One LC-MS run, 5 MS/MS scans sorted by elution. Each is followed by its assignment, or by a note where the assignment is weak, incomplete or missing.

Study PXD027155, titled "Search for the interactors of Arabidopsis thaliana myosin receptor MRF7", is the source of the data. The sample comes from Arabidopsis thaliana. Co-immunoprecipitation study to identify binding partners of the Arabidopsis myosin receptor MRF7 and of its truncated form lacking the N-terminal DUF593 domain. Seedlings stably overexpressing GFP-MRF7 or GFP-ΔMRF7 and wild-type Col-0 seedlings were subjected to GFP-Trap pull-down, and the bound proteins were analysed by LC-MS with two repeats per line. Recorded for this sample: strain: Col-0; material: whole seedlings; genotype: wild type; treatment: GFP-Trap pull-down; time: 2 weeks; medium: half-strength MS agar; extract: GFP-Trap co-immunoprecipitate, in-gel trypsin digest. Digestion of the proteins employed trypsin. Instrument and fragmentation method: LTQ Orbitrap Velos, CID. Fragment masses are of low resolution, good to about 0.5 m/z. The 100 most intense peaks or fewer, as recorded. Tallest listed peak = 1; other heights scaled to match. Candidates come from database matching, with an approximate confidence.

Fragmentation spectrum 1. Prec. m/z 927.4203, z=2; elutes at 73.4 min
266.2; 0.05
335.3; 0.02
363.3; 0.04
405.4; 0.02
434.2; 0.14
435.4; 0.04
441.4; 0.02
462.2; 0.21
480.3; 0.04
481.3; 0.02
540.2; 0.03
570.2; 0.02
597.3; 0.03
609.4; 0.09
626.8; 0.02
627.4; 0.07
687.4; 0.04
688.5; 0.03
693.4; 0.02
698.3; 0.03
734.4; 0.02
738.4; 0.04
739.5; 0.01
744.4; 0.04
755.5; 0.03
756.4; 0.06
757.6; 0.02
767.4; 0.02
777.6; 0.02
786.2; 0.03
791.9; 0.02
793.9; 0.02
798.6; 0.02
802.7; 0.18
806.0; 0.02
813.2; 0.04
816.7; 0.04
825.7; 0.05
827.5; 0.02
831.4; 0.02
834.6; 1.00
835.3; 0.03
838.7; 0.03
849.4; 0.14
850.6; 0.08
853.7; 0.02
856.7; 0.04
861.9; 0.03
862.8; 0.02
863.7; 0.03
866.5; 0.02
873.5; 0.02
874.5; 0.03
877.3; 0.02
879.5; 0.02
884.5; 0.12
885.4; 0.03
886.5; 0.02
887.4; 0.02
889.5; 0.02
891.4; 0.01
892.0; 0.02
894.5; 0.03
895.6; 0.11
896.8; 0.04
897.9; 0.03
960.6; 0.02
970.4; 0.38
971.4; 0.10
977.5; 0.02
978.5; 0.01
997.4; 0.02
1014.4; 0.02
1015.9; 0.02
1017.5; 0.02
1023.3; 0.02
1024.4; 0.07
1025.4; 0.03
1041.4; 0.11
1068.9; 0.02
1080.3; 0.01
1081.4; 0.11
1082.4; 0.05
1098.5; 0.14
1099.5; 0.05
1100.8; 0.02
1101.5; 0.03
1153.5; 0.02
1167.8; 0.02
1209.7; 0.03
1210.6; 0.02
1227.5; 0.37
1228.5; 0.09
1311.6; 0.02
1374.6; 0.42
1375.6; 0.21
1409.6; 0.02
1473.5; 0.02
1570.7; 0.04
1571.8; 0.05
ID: EGPPVFEQPE[+57.0215]M[+15.9949]TYEK
ID confidence: uncertain, 45%
Alternatives: EGPPVFEQPEM[+15.9949]TYE[+57.0215]K [outside chance, 30%]
Positional isomers that this scan does not fully resolve.
Interpreted peaks for the leading candidate:
834.6  y13++
1374.6  y10+
970.4  y7+
1227.5  y9+
462.2  b5-H2O+
1375.6  y10+ M+1
1098.5  y8+
884.5  b8+
1081.4  y8-NH3+
971.4  y7+ M+1
1228.5  y9+ M+1
609.4  b6-H2O+
627.4  b6+
756.4  b7+
1099.5  y8+ M+1
266.2  b3-H2O+
1082.4  y8-NH3+ M+1
1571.8  y12+ M+1
687.4  y5+
363.3  b4-H2O+
1570.7  y12+
480.3  b5+
738.4  b7-H2O+
885.4  b8+ M+1
540.2  y4+
866.5  b8-H2O+
739.5  b7-H2O+ M+1

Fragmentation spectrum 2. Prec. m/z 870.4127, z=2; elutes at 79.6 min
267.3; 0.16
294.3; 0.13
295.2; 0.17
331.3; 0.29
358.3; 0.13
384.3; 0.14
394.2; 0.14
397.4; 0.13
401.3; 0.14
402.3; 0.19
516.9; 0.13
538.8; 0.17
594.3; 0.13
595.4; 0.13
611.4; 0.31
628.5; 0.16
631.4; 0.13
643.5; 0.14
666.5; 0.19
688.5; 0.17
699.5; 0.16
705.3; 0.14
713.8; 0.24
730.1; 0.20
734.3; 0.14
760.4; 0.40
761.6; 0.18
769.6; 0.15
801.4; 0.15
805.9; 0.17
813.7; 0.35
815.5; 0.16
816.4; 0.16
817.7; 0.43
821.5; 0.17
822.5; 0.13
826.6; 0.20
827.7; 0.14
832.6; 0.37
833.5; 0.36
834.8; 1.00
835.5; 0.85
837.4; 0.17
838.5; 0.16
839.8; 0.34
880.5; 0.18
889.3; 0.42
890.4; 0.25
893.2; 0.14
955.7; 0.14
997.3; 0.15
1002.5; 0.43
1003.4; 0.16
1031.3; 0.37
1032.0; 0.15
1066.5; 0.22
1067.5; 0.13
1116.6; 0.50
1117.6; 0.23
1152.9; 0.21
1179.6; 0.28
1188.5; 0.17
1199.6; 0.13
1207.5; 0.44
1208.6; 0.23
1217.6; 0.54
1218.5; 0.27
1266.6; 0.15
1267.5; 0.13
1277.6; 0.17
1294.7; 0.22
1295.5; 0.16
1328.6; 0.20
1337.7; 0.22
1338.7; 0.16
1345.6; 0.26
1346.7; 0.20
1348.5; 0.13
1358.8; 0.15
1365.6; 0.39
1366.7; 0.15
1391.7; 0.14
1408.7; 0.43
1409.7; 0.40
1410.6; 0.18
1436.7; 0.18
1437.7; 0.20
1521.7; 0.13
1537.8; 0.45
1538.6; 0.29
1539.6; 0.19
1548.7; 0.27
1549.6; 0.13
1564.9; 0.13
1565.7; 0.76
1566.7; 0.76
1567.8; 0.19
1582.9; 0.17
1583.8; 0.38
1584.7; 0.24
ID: FFVQ[+0.9840]TNLEENDAPSK
ID confidence: probable, 90%
Alternatives: FFVQTN[+0.9840]LEENDAPSK [outside chance, 10%]
Positional isomers that this scan does not fully resolve.
Interpreted peaks for the leading candidate:
1217.6  y11+
1116.6  y10+
1002.5  y9+
889.3  y8+
760.4  y7+
331.3  y3+
1218.5  y11+ M+1
890.4  y8+ M+1
1117.6  y10+ M+1
1346.7  y12+
1328.6  y12-H2O+
402.3  y4+
295.2  b2+
1003.4  y9+ M+1
1391.7  b12-H2O+
394.2  b3+
1199.6  y11-H2O+
631.4  y6+

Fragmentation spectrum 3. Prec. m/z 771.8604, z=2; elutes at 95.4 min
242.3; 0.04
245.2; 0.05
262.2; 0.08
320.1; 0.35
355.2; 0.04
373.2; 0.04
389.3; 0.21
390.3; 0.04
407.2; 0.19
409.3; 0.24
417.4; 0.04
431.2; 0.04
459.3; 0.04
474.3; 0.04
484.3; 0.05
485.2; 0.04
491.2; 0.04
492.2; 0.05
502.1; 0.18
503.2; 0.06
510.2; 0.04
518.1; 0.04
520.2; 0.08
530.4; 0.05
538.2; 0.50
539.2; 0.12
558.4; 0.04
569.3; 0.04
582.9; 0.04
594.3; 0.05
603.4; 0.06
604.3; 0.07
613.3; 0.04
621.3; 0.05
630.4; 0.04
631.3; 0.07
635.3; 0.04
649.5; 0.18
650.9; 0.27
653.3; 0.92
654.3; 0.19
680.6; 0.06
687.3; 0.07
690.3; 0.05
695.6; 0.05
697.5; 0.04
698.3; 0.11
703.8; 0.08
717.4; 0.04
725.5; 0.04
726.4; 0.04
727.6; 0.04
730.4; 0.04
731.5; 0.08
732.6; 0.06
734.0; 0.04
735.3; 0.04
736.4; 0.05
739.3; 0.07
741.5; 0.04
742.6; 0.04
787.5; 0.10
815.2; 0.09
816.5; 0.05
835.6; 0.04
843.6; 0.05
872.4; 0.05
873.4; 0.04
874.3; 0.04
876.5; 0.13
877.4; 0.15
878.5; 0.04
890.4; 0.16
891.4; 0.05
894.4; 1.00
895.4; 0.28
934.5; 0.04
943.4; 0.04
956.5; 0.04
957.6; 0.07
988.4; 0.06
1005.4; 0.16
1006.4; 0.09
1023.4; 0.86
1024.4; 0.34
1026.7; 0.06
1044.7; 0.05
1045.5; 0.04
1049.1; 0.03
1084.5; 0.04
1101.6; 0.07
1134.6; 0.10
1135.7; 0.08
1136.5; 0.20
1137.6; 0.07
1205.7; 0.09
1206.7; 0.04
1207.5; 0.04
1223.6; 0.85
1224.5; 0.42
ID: FD[+57.0215]SLEQLDEFSR
ID confidence: favoured, 70%
Alternatives: [+57.0215]-FDSLEQLDEFSR [outside chance, 15%]
Positional isomers that this scan does not fully resolve.
Interpreted peaks for the leading candidate:
894.4  y7+
653.3  y5+
1023.4  y8+
1223.6  y10+
538.2  y4+
1224.5  y10+ M+1
320.1  b2+
1024.4  y8+ M+1
895.4  y7+ M+1
409.3  y3+
389.3  b3-H2O+
1136.5  y9+
654.3  y5+ M+1
407.2  b3+
502.1  b4-H2O+
1005.4  b8+
890.4  b7+
877.4  y7-NH3+
876.5  y7-H2O+
539.2  y4+ M+1
698.3  y11++
1134.6  b9+
262.2  y2+
1135.7  b9+ M+1
631.3  b5-H2O+
1137.6  y9+ M+1
988.4  b8-NH3+
503.2  b4-H2O+ M+1
872.4  b7-H2O+
492.2  a4+
621.3  a5+
245.2  y2-NH3+
891.4  b7+ M+1
635.3  y5-H2O+
390.3  b3-H2O+ M+1
878.5  y7-NH3+ M+1

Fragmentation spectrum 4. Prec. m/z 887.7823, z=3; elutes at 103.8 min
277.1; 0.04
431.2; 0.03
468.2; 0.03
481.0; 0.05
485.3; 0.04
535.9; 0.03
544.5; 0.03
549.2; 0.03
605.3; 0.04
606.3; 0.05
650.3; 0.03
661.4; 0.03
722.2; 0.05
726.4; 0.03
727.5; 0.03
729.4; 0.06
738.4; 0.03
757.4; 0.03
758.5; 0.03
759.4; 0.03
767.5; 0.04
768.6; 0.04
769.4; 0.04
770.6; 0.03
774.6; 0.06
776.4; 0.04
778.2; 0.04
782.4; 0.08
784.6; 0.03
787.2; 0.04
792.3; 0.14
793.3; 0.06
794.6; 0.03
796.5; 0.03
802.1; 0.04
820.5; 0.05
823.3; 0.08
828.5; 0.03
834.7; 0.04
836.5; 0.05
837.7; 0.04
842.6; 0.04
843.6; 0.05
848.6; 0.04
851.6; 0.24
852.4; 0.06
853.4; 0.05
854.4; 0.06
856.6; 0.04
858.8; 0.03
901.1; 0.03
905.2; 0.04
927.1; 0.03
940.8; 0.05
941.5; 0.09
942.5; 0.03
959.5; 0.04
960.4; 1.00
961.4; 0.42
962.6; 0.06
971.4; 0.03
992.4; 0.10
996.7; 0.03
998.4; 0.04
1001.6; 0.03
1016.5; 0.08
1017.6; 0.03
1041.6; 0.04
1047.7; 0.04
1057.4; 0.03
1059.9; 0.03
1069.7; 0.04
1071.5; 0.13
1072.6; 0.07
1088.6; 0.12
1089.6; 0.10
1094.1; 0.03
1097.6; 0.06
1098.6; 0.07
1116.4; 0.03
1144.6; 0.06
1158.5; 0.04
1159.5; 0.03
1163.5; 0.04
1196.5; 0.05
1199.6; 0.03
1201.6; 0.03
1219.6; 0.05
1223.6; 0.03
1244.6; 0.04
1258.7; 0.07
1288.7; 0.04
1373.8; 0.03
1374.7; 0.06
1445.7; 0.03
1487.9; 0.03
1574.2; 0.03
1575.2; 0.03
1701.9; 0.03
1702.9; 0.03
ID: SKPETGEVIGVFESLQPSDTD[+57.0215]LGAK
ID confidence: uncertain, 55%
Alternatives: SKPETGEVIGVFESLQPSD[+57.0215]TDLGAK [outside chance, 15%]
Positional isomers that this scan does not fully resolve.
Interpreted peaks for the leading candidate:
960.4  y9+
961.4  y9+ M+1
851.6  b16++
1071.5  y10-NH3+
1088.6  y10+
992.4  b19-H2O++ or b19-NH3++
941.5  b9+
782.4  y14++
1072.6  y10-NH3+ M+1
1097.6  b11+
729.4  b7+
1288.7  y12+
1244.6  b12+
776.4  y7+
998.4  b10+
828.5  b8+
1201.6  y11+
661.4  y6+
1373.8  b13+
1701.9  b16+

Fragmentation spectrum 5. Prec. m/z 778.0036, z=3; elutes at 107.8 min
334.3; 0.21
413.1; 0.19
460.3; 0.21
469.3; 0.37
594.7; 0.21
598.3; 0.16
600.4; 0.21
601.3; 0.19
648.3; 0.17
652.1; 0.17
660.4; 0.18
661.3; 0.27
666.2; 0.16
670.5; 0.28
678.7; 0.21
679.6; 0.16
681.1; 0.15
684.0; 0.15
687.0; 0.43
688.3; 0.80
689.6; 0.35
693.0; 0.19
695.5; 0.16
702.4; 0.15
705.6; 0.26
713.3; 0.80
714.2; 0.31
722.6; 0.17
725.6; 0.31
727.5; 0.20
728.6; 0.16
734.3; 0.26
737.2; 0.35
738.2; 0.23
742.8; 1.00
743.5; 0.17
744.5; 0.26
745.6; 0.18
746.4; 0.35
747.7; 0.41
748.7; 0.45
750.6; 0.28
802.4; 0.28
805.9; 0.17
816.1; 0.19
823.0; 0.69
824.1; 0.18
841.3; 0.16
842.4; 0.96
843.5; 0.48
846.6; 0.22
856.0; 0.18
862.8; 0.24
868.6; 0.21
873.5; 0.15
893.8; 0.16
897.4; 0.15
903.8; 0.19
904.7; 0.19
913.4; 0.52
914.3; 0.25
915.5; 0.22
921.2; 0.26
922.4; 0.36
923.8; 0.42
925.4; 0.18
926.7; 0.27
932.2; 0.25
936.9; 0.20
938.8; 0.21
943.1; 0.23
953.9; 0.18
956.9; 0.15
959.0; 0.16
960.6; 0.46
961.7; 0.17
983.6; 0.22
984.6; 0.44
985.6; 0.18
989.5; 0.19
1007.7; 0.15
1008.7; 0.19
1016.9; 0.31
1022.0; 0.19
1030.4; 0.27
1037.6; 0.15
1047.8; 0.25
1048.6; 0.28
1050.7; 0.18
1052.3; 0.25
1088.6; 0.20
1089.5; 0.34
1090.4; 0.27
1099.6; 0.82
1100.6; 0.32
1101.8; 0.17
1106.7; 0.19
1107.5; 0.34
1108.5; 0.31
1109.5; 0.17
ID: GEIC[+57.0215]DINGTC[+71.0371]VDAAEDEFFR
ID confidence: favoured, 75%
Interpreted peaks:
842.4  y6+
1099.6  y9+
688.3  b6+
713.3  y5+
823.0  y14++
913.4  y7+
843.5  y6+ M+1
960.6  b9+
984.6  y8+
687.0  y11++
469.3  y3+
1100.6  y9+ M+1
1016.9  y17++
714.2  y5+ M+1
802.4  b7+
914.3  y7+ M+1
460.3  b4+
936.9  y16++
985.6  y8+ M+1
961.7  b9+ M+1
598.3  y4+